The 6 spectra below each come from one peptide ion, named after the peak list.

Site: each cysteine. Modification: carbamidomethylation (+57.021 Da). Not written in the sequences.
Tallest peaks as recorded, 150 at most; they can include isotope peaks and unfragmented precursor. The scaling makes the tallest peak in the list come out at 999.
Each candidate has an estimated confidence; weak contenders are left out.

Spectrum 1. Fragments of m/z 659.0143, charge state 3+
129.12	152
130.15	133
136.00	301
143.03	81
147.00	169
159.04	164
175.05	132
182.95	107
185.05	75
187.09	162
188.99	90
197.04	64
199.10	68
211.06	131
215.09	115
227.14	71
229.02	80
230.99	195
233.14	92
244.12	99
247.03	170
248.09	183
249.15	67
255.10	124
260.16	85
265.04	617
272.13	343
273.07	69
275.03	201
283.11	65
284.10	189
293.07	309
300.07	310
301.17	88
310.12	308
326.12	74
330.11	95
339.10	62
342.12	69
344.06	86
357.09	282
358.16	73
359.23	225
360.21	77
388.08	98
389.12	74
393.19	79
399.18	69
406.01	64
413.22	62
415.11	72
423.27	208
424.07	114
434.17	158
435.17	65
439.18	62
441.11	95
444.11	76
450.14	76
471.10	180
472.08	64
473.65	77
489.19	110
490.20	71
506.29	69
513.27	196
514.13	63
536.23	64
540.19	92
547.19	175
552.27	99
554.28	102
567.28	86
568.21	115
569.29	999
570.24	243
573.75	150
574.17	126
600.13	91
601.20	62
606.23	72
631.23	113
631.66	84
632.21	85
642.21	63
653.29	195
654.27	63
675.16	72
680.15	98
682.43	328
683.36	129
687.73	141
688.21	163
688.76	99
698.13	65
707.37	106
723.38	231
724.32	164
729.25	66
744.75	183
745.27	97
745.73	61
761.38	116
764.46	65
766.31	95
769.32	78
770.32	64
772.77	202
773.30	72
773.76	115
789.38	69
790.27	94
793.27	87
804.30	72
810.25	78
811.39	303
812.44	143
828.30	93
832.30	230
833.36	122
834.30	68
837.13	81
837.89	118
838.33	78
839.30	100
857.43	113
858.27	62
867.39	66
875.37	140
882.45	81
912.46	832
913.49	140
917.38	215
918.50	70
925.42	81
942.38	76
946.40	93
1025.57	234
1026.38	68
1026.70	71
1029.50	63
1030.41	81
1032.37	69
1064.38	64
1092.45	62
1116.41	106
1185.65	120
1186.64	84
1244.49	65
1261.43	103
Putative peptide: STIWLIDNDKNQLWTK (confidence 99%)
Monoisotopic mass: 1974.0211 Da
Intensity explained: 13%
Backbone bonds with an ion: 9 of 15
From protein: Adenylate/guanylate cyclase (Tery_0647, Q118I7)
Peaks accounted for: 147.00 -> y1, 248.09 -> y2, 434.17 -> y3, 547.19 -> y4, 789.38 -> y6, 917.38 -> y7, 573.75 -> y9 2+, 631.23 -> y10 2+, 188.99 -> b2, 129.12 -> y1-H2O, 284.10 -> b3-H2O, 811.39 -> b7-H2O, 653.29 -> precursor-H2O 3+, 159.04 -> W immonium, 812.44 -> b7-H2O isotope, 918.50 -> y7 isotope

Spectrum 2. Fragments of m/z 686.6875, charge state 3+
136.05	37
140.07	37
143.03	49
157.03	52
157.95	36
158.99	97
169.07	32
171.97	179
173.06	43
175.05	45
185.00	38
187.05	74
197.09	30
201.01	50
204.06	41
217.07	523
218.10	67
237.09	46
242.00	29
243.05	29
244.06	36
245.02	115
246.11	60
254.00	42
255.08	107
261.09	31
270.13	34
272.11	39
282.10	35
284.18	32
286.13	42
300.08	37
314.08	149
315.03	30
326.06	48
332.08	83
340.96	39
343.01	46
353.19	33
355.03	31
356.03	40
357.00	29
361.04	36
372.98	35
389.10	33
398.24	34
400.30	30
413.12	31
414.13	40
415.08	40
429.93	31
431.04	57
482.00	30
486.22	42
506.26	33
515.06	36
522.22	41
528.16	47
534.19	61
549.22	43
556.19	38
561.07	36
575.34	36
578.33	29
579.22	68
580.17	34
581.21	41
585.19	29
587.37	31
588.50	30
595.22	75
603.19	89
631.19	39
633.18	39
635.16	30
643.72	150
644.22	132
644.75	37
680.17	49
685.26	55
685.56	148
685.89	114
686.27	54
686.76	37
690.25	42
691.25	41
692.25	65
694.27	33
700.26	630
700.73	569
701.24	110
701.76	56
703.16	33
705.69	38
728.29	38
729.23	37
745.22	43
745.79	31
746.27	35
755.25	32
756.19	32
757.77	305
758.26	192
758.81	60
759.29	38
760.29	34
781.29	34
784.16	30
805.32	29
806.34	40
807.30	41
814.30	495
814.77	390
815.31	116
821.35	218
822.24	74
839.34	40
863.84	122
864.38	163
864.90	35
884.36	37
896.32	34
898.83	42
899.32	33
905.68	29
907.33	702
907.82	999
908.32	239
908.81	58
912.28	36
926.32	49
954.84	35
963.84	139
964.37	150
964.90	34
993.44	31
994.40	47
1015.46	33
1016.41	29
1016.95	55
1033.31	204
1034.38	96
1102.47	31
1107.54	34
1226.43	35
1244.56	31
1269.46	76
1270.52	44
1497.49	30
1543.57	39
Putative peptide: MLSVLDLPRPDMSPYAPR (confidence 99%)
Monoisotopic mass: 2057.0438 Da
Intensity explained: 39%
Backbone bonds with an ion: 15 of 17
From protein: Polyribonucleotide nucleotidyltransferase (pnp, Q115K2)
Peaks accounted for: 175.05 -> y1, 272.11 -> y2, 171.97 -> y3 2+, 506.26 -> y4, 603.19 -> y5, 690.25 -> y6, 821.35 -> y7, 1033.31 -> y9, 643.72 -> y11 2+, 700.26 -> y12 2+, 757.77 -> y13 2+, 814.30 -> y14 2+, 864.38 -> y15 2+, 907.82 -> y16 2+, 964.37 -> y17 2+, 245.02 -> b2, 332.08 -> b3, 255.08 -> y2-NH3, 314.08 -> b3-H2O, 217.07 -> a2, 136.05 -> Y immonium, 822.24 -> y7 isotope, 1034.38 -> y9 isotope

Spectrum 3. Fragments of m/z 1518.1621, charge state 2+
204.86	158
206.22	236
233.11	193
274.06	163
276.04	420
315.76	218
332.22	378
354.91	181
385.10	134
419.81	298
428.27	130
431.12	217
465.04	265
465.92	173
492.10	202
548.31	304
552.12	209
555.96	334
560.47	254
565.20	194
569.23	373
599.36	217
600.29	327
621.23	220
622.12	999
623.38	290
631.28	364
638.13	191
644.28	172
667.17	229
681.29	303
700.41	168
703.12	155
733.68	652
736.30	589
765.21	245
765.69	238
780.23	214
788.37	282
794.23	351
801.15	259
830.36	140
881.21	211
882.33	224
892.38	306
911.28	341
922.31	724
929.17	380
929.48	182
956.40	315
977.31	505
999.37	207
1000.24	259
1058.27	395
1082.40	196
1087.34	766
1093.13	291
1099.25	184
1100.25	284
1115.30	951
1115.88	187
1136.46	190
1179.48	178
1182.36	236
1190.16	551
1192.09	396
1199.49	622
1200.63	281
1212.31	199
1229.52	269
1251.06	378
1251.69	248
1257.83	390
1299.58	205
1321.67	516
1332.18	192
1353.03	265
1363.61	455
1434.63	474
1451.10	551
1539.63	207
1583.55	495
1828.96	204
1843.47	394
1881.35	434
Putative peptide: GFAFVEMESEDEETAAIEGLDGSELM(+15.99)GR (confidence 90%)
Monoisotopic mass: 3034.3060 Da
Intensity explained: 14%
Backbone bonds with an ion: 10 of 27
From protein: RNA-binding region RNP-1 (Tery_1863, Q114F5)
Peaks accounted for: 492.10 -> y4, 621.23 -> y5, 765.21 -> y7, 1179.48 -> y11, 1363.61 -> y13, 1434.63 -> y14, 1257.83 -> y23 2+, 204.86 -> b2, 276.04 -> b3, 911.28 -> b8, 1583.55 -> b14-H2O, 623.38 -> a6

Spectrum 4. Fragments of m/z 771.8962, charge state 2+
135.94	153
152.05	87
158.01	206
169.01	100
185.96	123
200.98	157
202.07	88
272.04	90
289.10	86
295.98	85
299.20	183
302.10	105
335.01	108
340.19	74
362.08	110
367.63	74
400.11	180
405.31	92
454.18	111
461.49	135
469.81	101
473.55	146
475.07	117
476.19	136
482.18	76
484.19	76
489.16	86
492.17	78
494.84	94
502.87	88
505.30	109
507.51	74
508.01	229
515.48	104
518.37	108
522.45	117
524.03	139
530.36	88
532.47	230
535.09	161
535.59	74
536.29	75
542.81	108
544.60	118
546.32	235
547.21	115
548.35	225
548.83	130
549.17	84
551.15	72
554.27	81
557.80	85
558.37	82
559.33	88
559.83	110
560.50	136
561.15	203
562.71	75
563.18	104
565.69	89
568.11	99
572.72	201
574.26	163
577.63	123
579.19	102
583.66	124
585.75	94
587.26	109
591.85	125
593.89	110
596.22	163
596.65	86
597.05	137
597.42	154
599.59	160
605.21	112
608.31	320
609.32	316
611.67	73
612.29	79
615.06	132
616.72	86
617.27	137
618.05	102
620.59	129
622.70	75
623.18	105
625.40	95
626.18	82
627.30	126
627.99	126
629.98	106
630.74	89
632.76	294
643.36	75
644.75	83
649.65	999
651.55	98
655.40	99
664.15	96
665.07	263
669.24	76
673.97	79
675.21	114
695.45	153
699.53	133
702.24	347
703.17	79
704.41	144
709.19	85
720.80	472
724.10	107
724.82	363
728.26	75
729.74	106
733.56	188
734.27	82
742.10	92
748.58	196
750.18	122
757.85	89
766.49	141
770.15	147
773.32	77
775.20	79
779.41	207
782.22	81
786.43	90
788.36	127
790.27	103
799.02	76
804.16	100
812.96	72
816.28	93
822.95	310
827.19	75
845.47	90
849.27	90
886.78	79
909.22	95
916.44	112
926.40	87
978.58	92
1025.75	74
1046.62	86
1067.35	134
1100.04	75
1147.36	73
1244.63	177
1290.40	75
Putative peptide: NAITVQQGNAAGGDVK (confidence 90%)
Monoisotopic mass: 1541.7798 Da
Intensity explained: 11%
Backbone bonds with an ion: 8 of 15
From protein: Peptidase C14, caspase catalytic subunit p20 (Tery_1841, Q114H7)
Peaks accounted for: 475.07 -> y5, 546.32 -> y6, 617.27 -> y7, 788.36 -> y9, 916.44 -> y10, 1244.63 -> y13, 185.96 -> b2, 299.20 -> b3, 400.11 -> b4, 627.30 -> b6, 926.40 -> b9, 169.01 -> b2-NH3, 482.18 -> b5-NH3, 158.01 -> a2, 547.21 -> y6 isotope

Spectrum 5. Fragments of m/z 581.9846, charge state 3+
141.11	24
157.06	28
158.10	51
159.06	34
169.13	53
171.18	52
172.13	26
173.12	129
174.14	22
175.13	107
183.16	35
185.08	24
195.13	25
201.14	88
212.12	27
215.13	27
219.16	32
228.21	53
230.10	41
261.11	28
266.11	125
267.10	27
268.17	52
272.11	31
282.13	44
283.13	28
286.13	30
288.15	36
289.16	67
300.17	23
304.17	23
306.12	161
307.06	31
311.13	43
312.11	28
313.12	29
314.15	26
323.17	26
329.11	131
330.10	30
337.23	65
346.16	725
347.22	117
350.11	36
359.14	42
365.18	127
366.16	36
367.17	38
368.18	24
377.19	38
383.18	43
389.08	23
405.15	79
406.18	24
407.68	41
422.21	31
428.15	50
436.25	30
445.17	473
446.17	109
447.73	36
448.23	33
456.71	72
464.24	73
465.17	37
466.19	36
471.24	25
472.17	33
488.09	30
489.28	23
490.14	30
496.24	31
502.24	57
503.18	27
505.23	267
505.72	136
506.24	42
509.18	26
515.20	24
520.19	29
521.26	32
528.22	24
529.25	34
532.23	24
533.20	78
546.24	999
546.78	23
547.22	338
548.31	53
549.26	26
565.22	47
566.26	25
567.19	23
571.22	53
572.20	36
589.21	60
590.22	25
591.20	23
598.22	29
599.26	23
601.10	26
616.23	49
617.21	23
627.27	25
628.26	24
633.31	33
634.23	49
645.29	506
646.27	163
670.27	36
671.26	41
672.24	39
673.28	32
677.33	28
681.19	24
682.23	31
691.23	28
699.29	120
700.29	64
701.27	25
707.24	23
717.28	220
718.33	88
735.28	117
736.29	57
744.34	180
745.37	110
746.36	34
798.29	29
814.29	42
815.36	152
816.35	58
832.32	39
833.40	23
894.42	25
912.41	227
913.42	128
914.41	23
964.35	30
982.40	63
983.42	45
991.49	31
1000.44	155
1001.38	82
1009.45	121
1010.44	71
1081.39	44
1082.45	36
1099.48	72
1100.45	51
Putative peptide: TGFVQTTPPAVVTVGGGR (confidence 99%)
Monoisotopic mass: 1742.9315 Da
Intensity explained: 53%
Backbone bonds with an ion: 14 of 17
From protein: Cna B-type (Tery_3498, Q10YT6)
Peaks accounted for: 175.13 -> y1, 289.16 -> y3, 346.16 -> y4, 445.17 -> y5, 546.24 -> y6, 645.29 -> y7, 744.34 -> y8, 815.36 -> y9, 912.41 -> y10, 1009.45 -> y11, 505.72 -> y11 2+, 306.12 -> b3, 405.15 -> b4, 533.20 -> b5, 634.23 -> b6, 735.28 -> b7, 832.32 -> b8, 1000.44 -> b10, 1099.48 -> b11, 329.11 -> y4-NH3, 717.28 -> b7-H2O, 406.18 -> b4 isotope, 446.17 -> y5 isotope, 646.27 -> y7 isotope, 718.33 -> b7-H2O isotope, 736.29 -> b7 isotope, 745.37 -> y8 isotope, 816.35 -> y9 isotope, 833.40 -> b8 isotope, 913.42 -> y10 isotope, 1001.38 -> b10 isotope, 1010.44 -> y11 isotope, 1100.45 -> b11 isotope

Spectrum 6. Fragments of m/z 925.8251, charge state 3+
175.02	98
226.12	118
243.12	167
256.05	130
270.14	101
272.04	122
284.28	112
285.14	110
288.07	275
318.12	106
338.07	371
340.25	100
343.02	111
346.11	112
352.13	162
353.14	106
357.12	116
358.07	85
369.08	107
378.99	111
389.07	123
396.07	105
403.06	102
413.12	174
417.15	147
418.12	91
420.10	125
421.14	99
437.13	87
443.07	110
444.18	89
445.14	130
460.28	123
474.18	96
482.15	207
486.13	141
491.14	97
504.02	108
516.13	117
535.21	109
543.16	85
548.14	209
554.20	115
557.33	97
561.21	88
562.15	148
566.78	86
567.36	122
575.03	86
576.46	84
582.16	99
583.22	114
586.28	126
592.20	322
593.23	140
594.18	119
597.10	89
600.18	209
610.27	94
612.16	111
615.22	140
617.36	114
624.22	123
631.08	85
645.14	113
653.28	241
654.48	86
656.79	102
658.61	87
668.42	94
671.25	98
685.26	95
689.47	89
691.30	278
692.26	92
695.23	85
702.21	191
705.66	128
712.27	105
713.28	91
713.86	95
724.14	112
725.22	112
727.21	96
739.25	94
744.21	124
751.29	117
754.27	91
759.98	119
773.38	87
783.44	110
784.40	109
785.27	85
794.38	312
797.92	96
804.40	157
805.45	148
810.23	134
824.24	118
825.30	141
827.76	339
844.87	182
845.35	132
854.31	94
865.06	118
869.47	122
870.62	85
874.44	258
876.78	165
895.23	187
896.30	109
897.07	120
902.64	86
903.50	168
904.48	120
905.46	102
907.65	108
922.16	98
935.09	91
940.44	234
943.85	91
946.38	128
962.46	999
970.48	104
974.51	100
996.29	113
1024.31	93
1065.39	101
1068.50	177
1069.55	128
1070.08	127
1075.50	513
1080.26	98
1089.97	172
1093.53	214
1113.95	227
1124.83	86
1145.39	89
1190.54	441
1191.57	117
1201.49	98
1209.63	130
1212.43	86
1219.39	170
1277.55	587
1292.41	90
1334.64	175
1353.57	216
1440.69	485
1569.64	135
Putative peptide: VGLFAPQAGGAVMIESGDTAVLVTATTAK (confidence 90%)
Monoisotopic mass: 2774.4524 Da
Intensity explained: 17%
Backbone bonds with an ion: 14 of 28
From protein: Polyribonucleotide nucleotidyltransferase (pnp, Q115K2)
Peaks accounted for: 420.10 -> y4, 491.14 -> y5, 592.20 -> y6, 691.30 -> y7, 804.40 -> y8, 903.50 -> y9, 974.51 -> y10, 1075.50 -> y11, 1190.54 -> y12, 1334.64 -> y14, 854.31 -> y17 2+, 270.14 -> b3, 417.15 -> b4, 1068.50 -> b12, 656.79 -> b14 2+, 474.18 -> y5-NH3, 593.23 -> y6 isotope, 692.26 -> y7 isotope, 904.48 -> y9 isotope, 1069.55 -> b12 isotope, 1191.57 -> y12 isotope

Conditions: Organism: Trichodesmium erythraeum IMS101. The sample: strain: IMS101. The enzyme used for digestion was trypsin. Acquired on Orbitrap Fusion. Fragment tolerance: 0.5 m/z.